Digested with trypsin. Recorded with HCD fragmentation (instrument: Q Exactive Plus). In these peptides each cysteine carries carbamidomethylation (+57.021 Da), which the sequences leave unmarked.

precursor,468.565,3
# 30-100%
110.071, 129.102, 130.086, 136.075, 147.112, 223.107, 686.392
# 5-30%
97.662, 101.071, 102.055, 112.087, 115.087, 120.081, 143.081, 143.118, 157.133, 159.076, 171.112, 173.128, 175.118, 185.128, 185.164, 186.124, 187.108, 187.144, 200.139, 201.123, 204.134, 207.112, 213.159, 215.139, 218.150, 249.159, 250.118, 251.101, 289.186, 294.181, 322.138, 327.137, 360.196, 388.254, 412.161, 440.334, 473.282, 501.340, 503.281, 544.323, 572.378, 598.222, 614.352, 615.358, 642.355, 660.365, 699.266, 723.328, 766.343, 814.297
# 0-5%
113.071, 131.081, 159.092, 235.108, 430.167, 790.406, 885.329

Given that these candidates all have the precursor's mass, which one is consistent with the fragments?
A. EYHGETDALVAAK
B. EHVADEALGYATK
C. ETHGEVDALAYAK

Candidate A.

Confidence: almost certain, 99%
Ions assigned:
* 102.055 = a1
* 110.071 = imm. H
* 129.102 = y1-H2O
* 130.086 = y1-NH3
* 136.075 = imm. Y
* 147.112 = y1
* 200.139 = y2-H2O
* 201.123 = y2-NH3
* 218.150 = y2
* 289.186 = y3
* 388.254 = y4
* 412.161 = b3-H2O
* 430.167 = b3
* 501.340 = y5
* 572.378 = y6
* 598.222 = b5-H2O
* 699.266 = b6-H2O
* 814.297 = b7-H2O
* 885.329 = b8-H2O